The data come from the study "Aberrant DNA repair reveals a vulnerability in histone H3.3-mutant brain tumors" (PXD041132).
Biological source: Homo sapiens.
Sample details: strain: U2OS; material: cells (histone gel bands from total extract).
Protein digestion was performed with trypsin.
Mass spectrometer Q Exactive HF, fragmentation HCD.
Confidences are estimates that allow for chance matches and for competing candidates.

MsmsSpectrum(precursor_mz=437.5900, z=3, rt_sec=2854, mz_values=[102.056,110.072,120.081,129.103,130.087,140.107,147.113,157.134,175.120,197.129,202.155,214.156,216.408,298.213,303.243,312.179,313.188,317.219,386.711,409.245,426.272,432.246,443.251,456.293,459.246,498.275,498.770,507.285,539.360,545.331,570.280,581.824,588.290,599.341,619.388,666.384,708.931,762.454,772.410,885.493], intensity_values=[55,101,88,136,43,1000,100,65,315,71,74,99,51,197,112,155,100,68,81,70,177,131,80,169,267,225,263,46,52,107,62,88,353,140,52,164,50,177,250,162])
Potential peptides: {"LK[Propionyl]QIK[Propionyl]EFHR": 0.90}
PTMs: propionylation on K2 and propionylation on K5
Molecular formula: C61H99N17O15
Calculated monoisotopic mass: 1309.7507 Da
Intensity explained: 54%
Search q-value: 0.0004
Source protein: Splicing factor 3A subunit 3 (SF3A3, Q12874)
Protein positions: 88-96
Observed mass: 1309.748 Da
Labelled peaks: 588.290: y4, 175.120: y1, 459.246: y3, 498.770: y7-NH3^2, 772.410: y5, 498.275: y7-H2O^2, 298.213: b2, 426.272: b3, 885.493: y6, 312.179: y2, 599.341: y8^2, 110.072: Imm-H, 313.188: internal K[Propionyl]Q, 120.081: Imm-F, 386.711: y5^2, 443.251: y6^2, 409.245: b3-NH3, 570.280: y4-H2O, 102.056: Imm-E, 539.360: b4, 507.285: y7^2